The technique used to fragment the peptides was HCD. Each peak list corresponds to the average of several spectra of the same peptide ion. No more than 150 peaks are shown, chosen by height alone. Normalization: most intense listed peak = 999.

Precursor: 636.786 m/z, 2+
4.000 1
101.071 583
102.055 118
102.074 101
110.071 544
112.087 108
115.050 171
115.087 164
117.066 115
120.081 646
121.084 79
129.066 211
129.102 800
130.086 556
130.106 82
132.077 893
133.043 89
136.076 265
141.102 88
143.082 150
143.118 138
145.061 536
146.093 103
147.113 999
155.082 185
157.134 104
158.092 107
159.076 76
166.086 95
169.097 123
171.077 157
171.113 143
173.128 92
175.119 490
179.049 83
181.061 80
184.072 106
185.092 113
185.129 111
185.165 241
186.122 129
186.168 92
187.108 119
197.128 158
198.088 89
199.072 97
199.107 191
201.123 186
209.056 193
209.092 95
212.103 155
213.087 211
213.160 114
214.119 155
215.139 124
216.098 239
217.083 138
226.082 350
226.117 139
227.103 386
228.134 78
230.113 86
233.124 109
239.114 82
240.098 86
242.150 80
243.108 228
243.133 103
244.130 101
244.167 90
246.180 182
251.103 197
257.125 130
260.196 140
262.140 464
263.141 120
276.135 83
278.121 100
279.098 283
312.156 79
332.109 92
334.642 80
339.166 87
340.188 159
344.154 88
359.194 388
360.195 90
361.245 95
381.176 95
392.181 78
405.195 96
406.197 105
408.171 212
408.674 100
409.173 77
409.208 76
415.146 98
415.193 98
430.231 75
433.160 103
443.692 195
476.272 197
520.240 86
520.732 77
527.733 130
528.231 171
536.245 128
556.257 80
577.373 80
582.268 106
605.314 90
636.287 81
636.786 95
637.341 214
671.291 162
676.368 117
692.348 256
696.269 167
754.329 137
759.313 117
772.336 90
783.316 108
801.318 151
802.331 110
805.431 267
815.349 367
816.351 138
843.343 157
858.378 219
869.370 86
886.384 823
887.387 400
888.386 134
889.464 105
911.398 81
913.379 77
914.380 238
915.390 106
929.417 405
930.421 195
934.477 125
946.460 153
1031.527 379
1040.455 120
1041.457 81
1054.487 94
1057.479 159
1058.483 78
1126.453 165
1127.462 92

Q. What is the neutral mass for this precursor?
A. 1271.557 Da, i.e. (m/z − 1.00728) × 2.

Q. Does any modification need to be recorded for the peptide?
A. Yes, specifically carbamidomethylation on C7 and a sodium ion in place of a proton on D11.

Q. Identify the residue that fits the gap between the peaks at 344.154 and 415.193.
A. Here the gap is 71.039, a match for alanine (A) with its residue mass of 71.037.

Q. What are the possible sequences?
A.
* SGAQAVC(cam)FAPDK plus a sodium ion in place of a proton (+21.982 Da), site not determined, probability 0.99

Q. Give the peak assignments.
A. 147.113: y(1), 129.102: y(1)-H2O, 120.081: imm F, 101.071: imm Q, 130.086: y(1)-NH3, 145.061: b(2), 929.417: y(8), 216.098: b(3), 858.378: y(7), 930.421: y(8) M+1, 1126.453: b(11), 1057.479: y(9), 257.125: GAQ internal, 1040.455: y(9)-NH3, 759.313: y(6), 117.066: a(2), 102.074: imm Q M+1, 415.193: b(5), 381.176: y(3), 636.786: prec++, 1127.462: b(11) M+1, 198.088: b(3)-H2O, 133.043: imm C(cam), 344.154: b(4), 520.240: y(9)-H2O++, 130.106: y(1)-H2O M+1, 911.398: y(8)-H2O, 1041.457: y(9)-NH3 M+1, 121.084: imm F M+1, 1058.483: y(9) M+1, 520.732: y(9)-NH3++

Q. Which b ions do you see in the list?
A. b2, b3, b4, b5 and b11.

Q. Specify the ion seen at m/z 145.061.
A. The m/z 145.061 peak is b(2), meaning the first 2 residues (SG), charge 1+.